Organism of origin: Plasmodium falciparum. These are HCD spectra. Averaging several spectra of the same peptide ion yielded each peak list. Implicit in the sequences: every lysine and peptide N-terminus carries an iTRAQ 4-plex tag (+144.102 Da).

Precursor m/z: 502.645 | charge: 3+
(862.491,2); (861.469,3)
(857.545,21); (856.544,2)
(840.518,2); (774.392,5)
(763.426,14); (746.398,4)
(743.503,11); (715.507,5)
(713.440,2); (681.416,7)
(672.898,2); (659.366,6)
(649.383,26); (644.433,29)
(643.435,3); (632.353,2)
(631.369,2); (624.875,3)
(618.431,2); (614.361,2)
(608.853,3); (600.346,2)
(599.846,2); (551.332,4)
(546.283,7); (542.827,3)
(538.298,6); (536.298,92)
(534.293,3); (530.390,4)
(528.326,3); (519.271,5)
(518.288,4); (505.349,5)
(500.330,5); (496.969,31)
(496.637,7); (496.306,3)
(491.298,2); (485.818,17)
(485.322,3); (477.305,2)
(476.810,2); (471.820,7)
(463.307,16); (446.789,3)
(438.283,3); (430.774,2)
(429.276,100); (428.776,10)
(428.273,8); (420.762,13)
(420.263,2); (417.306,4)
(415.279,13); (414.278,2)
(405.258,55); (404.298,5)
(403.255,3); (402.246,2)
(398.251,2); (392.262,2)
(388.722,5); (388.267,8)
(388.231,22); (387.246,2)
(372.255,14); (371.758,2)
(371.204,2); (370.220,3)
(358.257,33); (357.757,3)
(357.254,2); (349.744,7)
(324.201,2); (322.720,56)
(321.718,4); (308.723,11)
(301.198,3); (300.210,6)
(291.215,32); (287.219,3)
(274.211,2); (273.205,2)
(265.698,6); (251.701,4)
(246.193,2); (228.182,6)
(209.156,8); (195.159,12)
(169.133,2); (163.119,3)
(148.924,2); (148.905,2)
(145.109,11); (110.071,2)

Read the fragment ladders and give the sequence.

The precursor sits at m/z 502.645 with charge 3+, so the neutral mass is 1504.913 Da.

Series: y; read from: C-terminus; start: water plus a proton (19.018):
y1 291.215: +272.197 = K(+144.10)
y2 405.258: +114.043 = N
y3 536.298: +131.040 = M
y4 649.383: +113.085 = L/I
y5 763.426: +114.043 = N
y6 862.491: +99.065 = V
Gap between the last y ion and the whole peptide (MH+): 643.43 = a stretch that the mass alone does not identify

b fragments, read from the N-terminus, starting with one proton (1.007):
b1 417.306: +416.299 = K(+144.10) with the terminal +144.10
b2 530.390: +113.084 = L/I
b3 644.433: +114.043 = N
b4 743.503: +99.070 = V
b5 857.545: +114.042 = N

The peptide KLNVNIMNK is the match, with a theoretical mass of 1504.912 Da. Telling L from I takes more than these masses.

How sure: 99%
Interpreted peaks: y1 291.215 | y2 405.258 | y3 536.298 | y4 649.383 | y5 763.426 | y6 862.491 | b1 417.306 | b1++ 209.156 | b2 530.390 | b2++ 265.698 | b3 644.433 | b3++ 322.720 | b4 743.503 | b4++ 372.255 | b5 857.545 | b5++ 429.276 | b6++ 485.818 | y1-H2O 273.205 | y2-H2O 387.246 | y2-NH3 388.231 | y3-H2O 518.288 | y3-NH3 519.271 | y4-H2O 631.369 | y4-NH3 632.353 | y5-NH3 746.398 | b5-NH3 840.518 | b5-NH3++ 420.762 | b6-H2O++ 476.810 | b6-NH3++ 477.305 | b7-NH3++ 542.827 | b8-NH3++ 599.846 | a4 715.507 | precursor-H2O+++ 496.637 | precursor-NH3+++ 496.969 | cleaved tag 145.109 | b8-NH3++ 13C 600.346